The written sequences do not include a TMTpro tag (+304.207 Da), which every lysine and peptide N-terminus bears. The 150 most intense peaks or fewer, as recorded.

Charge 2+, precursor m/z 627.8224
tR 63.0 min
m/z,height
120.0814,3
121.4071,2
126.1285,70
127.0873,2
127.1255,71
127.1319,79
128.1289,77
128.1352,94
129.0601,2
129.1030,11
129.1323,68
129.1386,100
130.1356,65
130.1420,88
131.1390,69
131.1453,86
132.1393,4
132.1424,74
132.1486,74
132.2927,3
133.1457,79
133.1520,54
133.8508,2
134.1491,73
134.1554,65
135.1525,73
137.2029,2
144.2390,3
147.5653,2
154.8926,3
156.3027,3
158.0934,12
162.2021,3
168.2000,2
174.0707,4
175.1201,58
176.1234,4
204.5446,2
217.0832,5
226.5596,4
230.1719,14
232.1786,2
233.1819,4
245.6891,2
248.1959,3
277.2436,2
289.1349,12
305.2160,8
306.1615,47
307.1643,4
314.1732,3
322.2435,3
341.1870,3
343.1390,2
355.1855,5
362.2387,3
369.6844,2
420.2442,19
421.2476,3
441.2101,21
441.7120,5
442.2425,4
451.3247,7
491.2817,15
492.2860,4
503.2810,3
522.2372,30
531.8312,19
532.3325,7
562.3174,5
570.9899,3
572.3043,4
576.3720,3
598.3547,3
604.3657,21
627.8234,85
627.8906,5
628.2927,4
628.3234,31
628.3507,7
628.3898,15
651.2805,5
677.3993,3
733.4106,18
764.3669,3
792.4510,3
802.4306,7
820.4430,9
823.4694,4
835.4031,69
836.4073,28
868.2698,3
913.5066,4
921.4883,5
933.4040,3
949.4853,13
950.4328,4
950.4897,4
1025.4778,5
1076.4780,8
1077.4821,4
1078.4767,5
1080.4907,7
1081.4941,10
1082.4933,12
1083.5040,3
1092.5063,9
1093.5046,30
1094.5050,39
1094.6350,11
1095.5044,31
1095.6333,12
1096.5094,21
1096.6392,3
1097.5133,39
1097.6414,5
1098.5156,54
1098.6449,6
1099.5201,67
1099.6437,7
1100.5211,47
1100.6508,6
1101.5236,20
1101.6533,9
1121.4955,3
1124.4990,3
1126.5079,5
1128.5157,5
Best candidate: DALESEMR
Estimated confidence: secure, 99%
Chemical formula: C45[13C]7H88N12[15N]2O19S
Calculated mass: 1253.6246 Da
Error: +4.5 ppm
Matched intensity: 72%
Bonds covered: 7 of 7
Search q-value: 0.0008
Protein: DnaJ heat shock protein family (Hsp40) member C13 (Dnajc13, D4AFX7)
Taxon: Mus musculus
Precursor neutral mass: 1253.630 Da
Ion assignments:
m/z 126.1285: reporter
m/z 127.1255: reporter
m/z 127.1319: reporter
m/z 128.1289: reporter
m/z 128.1352: reporter
m/z 129.1323: reporter
m/z 129.1386: reporter
m/z 130.1356: reporter
m/z 130.1420: reporter
m/z 131.1390: reporter
m/z 131.1453: reporter
m/z 132.1393: reporter
m/z 132.1424: reporter
m/z 132.1486: reporter
m/z 133.1457: reporter
m/z 133.1520: reporter
m/z 134.1491: reporter
m/z 134.1554: reporter
m/z 135.1525: reporter
m/z 158.0934: y1-NH3
m/z 175.1201: y1
m/z 176.1234: y1 isotope
m/z 289.1349: y2-NH3
m/z 305.2160: cleaved tag
m/z 306.1615: y2
m/z 307.1643: y2 isotope
m/z 314.1732: int. ALE
m/z 420.2442: b1
m/z 421.2476: b1 isotope
m/z 491.2817: b2
m/z 492.2860: b2 isotope
m/z 522.2372: y4
m/z 576.3720: a3
m/z 604.3657: b3
m/z 627.8234: precursor 2+
m/z 628.3234: precursor 2+ isotope
m/z 651.2805: y5
m/z 733.4106: b4
m/z 764.3669: y6
m/z 792.4510: a5
m/z 802.4306: b5-H2O
m/z 820.4430: b5
m/z 835.4031: y7
m/z 836.4073: y7 isotope
m/z 921.4883: a6
m/z 949.4853: b6
m/z 950.4897: b6 isotope

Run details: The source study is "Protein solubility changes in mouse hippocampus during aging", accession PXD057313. Source organism: Mus musculus. Experimental condition: run type: fraction series; material: hippocampus; fraction: 15. Digest: trypsin. Acquisition details: instrument Orbitrap Exploris 480, fragmentation HCD.